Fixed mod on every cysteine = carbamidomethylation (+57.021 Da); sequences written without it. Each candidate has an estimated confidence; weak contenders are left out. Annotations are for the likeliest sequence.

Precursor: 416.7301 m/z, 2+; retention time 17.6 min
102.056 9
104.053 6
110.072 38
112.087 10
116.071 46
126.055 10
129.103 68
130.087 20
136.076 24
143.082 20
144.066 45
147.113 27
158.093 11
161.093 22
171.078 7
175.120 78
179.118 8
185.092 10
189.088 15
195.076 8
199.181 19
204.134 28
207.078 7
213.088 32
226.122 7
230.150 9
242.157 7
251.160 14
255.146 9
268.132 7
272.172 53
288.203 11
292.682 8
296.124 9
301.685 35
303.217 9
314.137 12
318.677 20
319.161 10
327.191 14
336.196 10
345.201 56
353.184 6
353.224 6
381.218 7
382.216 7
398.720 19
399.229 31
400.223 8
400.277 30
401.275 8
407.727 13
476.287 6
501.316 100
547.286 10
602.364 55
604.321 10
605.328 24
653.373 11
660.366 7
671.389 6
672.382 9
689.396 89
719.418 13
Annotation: 112.09 Imm-R-NH3, 116.07 a1, 144.07 b1, 158.09 y1-NH3, 161.09 internal ST-CO, 171.08 internal ST-H2O, 175.12 y1, 189.09 internal ST, 213.09 b2-H2O, 230.15 internal TK, 242.16 y4-H2O++, 251.16 y4++, 255.15 y2-NH3, 272.17 y2, 292.68 y5-H2O++, 301.69 y5++, 314.14 b3-H2O, 336.20 y6-H2O++, 345.20 y6++, 407.73 precursor-H2O++, 501.32 y4, 602.36 y5, 671.39 y6-H2O, 689.40 y6
Call: (+42.01)-TSTTKPR, fairly high
Modified residues: acetylation on the N-terminus
Elemental formula: C34H61N11O13
Theoretical neutral mass: 831.4450 Da
Precursor error: +0.7 ppm
Protein: Small nuclear ribonucleoprotein Sm D2 (100036587, A3QVV0)
Position in protein: 2-8
Precursor neutral mass: 831.446 Da
Residues the ladder does not order: T4-K5

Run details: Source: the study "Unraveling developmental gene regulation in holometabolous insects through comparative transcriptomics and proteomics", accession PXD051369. Sample source (organism): Bombyx mori. Experimental condition: material: whole animal; time: pupa, day 3 post-pupation; stage: pupa. The digesting enzyme was trypsin. Note that the data were acquired on Orbitrap Exploris 480 with HCD fragmentation.